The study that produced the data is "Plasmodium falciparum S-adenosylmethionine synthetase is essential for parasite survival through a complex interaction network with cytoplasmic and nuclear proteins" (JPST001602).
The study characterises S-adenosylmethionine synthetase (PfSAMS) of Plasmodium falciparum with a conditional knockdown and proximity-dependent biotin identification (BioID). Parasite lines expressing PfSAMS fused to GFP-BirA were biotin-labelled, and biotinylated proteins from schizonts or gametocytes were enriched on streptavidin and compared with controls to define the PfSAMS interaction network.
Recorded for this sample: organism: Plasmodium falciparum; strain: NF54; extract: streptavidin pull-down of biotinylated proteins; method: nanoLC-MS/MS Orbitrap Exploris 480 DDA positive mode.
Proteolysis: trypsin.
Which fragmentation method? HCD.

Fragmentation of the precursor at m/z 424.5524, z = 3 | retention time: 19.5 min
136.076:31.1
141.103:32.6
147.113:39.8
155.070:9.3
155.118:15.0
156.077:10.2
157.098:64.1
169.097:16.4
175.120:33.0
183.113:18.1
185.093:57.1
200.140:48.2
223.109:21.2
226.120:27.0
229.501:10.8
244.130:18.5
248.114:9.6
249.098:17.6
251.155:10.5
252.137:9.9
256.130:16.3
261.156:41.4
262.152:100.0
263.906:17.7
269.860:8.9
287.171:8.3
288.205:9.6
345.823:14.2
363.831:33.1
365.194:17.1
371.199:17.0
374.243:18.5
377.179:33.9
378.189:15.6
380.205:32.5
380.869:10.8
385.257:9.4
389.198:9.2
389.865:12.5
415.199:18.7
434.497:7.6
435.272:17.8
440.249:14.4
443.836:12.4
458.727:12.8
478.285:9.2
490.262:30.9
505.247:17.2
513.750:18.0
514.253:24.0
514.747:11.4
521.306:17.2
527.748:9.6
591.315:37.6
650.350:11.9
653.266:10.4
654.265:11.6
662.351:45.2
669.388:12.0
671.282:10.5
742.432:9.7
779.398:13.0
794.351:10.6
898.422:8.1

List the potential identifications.
NIQHEEFLNK, 99%

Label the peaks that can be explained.
mz,ion
147.113,y1
200.140,a2
244.130,y2-NH3
261.156,y2
374.243,y3
458.727,y7^2
513.750,y8-H2O^2
514.253,y8-NH3^2
521.306,y4
650.350,y5
779.398,y6
898.422,b7